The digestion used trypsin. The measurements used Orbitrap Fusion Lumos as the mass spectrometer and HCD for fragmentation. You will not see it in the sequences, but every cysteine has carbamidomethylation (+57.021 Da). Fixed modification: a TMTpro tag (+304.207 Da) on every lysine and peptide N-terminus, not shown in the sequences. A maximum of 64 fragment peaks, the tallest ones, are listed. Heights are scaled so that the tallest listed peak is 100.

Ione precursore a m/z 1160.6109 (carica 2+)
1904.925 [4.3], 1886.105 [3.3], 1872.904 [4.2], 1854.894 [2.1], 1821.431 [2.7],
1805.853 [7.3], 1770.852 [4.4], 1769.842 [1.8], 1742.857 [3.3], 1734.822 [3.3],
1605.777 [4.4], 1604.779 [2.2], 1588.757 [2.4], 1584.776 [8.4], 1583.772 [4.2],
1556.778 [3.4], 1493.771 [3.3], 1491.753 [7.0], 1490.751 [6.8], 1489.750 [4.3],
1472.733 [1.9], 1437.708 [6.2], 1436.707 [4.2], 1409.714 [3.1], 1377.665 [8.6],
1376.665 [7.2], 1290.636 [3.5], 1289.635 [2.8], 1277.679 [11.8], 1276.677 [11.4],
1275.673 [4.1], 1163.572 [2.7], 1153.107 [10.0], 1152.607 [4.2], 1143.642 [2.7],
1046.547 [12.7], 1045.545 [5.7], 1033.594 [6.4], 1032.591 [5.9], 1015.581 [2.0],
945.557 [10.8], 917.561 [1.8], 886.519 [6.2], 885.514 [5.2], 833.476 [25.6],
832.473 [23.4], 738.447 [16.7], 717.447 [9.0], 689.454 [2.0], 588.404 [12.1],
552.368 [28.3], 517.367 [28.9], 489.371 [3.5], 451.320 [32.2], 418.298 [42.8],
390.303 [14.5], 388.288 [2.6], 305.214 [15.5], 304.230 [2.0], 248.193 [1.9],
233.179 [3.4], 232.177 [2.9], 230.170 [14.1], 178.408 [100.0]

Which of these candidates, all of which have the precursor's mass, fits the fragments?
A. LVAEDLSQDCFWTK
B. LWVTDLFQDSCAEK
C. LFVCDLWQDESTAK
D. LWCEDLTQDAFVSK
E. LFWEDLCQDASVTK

Option A: LVAEDLSQDCFWTK. The b and y ions that match come to 13 for A, 3 for B, 2 for C, 2 for D and 3 for E.

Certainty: 99%
Peak labels:
m/z 305.21: whole tag
m/z 390.30: a1
m/z 418.30: b1
m/z 451.32: y1
m/z 489.37: a2
m/z 517.37: b2
m/z 552.37: y2
m/z 588.40: b3
m/z 689.45: a4
m/z 717.45: b4
m/z 738.45: y3
m/z 832.47: b5
m/z 885.51: y4
m/z 917.56: a6
m/z 945.56: b6
m/z 1032.59: b7
m/z 1033.59: b7 13C
m/z 1045.55: y5
m/z 1275.67: b9